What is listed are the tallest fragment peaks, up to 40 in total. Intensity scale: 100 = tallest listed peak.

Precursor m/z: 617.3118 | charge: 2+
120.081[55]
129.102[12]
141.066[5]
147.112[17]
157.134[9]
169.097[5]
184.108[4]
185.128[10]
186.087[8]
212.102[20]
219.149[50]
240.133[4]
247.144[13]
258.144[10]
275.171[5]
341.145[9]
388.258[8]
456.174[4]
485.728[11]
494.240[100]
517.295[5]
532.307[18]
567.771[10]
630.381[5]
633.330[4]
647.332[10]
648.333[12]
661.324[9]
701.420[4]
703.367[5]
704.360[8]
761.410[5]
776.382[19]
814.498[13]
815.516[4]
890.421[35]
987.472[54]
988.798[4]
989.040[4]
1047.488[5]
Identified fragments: 120.081 (imm(F)), 129.102 (y(1)-H2O), 147.112 (y(1)), 184.108 (internal PN-CO), 212.102 (internal PN), 219.149 (a(2)), 247.144 (b(2)), 258.144 (y(2)-NH3), 275.171 (y(2)), 341.145 (internal PNE), 388.258 (y(3)), 456.174 (internal PNED), 485.728 (y(9)-NH3^2+), 494.240 (y(9)^2+), 532.307 (y(5)), 567.771 (y(10)^2+), 647.332 (y(6)), 776.382 (y(7)), 890.421 (y(8)), 987.472 (y(9))
Peptide: VFPNEDGSLQK
Estimated confidence: firm, 99%
Modifications: none
Molecular formula: C54H84N14O19
Calculated monoisotopic mass: 1232.6037 Da
Matched intensity: 78%
Cleavages seen: 9 of 10
Measured neutral mass: 1232.609 Da
Stretches of unproven order: G7-S8

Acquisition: In terms of species, the sample is from Homo sapiens. Conditions of this sample: method: Q Exactive, LC-MS/MS. Fragmentation was carried out by HCD.